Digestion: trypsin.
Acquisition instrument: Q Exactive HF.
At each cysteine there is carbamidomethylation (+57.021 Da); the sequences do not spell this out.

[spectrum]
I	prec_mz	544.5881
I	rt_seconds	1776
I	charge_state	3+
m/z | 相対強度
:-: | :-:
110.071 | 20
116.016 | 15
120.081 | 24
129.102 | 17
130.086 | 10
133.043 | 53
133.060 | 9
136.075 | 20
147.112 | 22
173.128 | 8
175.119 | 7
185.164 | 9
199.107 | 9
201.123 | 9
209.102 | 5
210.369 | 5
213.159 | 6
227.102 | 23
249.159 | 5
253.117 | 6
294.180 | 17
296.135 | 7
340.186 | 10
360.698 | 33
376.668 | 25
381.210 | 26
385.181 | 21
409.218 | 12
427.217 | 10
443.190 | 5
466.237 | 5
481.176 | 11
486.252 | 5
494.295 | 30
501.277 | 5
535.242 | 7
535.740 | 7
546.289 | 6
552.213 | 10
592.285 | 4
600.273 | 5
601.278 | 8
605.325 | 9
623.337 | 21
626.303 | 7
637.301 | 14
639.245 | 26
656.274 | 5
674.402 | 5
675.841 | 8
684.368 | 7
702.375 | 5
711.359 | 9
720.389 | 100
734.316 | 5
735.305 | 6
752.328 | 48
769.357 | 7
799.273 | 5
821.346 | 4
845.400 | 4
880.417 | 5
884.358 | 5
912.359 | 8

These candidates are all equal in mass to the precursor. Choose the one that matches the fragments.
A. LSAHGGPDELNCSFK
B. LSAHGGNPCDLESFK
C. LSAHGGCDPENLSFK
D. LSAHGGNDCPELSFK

Answer: D (LSAHGGNDCPELSFK). Matches (b and y ions) = 6 for A, 8 for B, 7 for C and 15 for D.

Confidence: 0.99
Fragment annotation: 110.071 = immonium H, 120.081 = immonium F, 129.102 = y1-H2O, 130.086 = y1-NH3, 133.043 = immonium C(cam), 147.112 = y1, 173.128 = a2, 199.107 = internal-PE-CO, 201.123 = b2, 209.102 = internal-AH, 227.102 = internal-PE, 294.180 = y2, 296.135 = internal-SAH, 340.186 = internal-PEL, 360.698 = y6^2, 376.668 = b8^2, 381.210 = y3, 409.218 = b4, 427.217 = internal-PELS, 466.237 = b5, 494.295 = y4, 605.325 = y5-H2O, 623.337 = y5, 637.301 = b7, 702.375 = y6-H2O, 720.389 = y6, 734.316 = b8-H2O, 735.305 = b8-NH3, 752.328 = b8, 880.417 = y7, 884.358 = a9, 912.359 = b9